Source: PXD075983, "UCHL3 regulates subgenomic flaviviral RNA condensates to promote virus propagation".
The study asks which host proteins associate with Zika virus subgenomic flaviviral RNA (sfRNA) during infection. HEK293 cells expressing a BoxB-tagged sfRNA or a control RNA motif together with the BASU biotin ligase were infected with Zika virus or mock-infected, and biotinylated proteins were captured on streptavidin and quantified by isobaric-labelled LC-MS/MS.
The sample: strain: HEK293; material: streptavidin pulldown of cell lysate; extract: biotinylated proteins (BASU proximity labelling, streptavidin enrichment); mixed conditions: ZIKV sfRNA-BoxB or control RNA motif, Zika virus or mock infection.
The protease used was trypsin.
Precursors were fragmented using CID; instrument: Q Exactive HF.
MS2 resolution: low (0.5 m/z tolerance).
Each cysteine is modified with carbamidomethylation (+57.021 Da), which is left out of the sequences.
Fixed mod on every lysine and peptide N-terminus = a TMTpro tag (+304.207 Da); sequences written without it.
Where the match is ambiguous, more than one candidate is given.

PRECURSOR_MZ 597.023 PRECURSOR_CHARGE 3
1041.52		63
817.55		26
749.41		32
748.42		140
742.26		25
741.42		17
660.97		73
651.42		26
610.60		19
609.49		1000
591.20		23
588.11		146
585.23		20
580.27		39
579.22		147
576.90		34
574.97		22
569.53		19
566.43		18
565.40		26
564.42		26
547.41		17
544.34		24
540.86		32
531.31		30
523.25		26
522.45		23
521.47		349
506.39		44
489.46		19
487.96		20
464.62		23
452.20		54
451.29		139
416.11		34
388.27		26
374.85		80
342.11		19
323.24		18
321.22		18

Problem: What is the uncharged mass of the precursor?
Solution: Take the m/z, subtract 1.00728, multiply what remains by 3, and you get 1788.047 Da.

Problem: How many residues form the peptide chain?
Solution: Residues: 11.

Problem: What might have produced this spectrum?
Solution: M(+15.99)PPPANLPSLK
Certainty: secure, 99%
Lower-ranked matches: none in contention

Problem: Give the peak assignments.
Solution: 374.85 -> y4++, 451.29 -> y1, 464.62 -> b6++, 521.47 -> b7++, 531.31 -> b2-H2O, 564.42 -> y2, 651.42 -> y3, 748.42 -> y4, 749.41 -> y4 13C, 1041.52 -> b7

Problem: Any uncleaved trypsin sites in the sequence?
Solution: None were missed.

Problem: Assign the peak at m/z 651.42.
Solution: At m/z 651.42 the ion is y3, which denotes the last 3 residues (SLK), charge 1+.